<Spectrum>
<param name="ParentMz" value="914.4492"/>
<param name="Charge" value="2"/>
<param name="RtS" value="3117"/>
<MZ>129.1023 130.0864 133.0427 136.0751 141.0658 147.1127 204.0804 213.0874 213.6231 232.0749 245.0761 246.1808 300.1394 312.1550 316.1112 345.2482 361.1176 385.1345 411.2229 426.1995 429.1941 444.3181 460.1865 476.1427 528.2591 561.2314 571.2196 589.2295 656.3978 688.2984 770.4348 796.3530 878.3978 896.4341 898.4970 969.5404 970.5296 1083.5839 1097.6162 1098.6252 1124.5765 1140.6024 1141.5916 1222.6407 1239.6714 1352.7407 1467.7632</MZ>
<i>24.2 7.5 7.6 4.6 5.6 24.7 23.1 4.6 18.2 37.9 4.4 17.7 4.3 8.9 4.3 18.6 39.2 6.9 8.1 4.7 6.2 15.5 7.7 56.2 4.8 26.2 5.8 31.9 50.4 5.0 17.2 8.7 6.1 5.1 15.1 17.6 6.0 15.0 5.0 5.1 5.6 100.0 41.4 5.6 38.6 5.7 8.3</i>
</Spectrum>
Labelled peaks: {"y1-H2O": 129.1023, "y1-NH3": 130.0864, "a1": 133.0427, "y1": 147.1127, "a2": 204.0804, "int PD": 213.0874, "b2": 232.0749, "int ED": 245.0761, "y2": 246.1808, "int PDV": 312.1550, "int AED": 316.1112, "y3": 345.2482, "b3": 361.1176, "int PDVV": 411.2229, "int NPDV": 426.1995, "y4": 444.3181, "b4": 476.1427, "a5": 561.2314, "b5-H2O": 571.2196, "b5": 589.2295, "y6": 656.3978, "b6": 688.2984, "y7": 770.4348, "y8": 898.4970, "y9": 969.5404, "y10": 1083.5839, "y11": 1140.6024, "y12-NH3": 1222.6407, "y12": 1239.6714, "y13": 1352.7407, "y14": 1467.7632}
Potential peptides: {"C(+57.02)AEDLVGNAQNPDVVVK": "very high"}
Formula: C76H126N22O28S; Intensity explained: 82%; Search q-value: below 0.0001; From protein: Succinate--CoA ligase [ADP-forming] subunit beta, mitochondrial (DPMN_137874, A0A9D4G698); Residues: 67-83; Measured neutral mass: 1826.884 Da

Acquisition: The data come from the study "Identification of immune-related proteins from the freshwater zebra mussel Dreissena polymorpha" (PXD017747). organism=Dreissena polymorpha. The protein sample was treated with trypsin for digestion. Instrument | Q Exactive HF.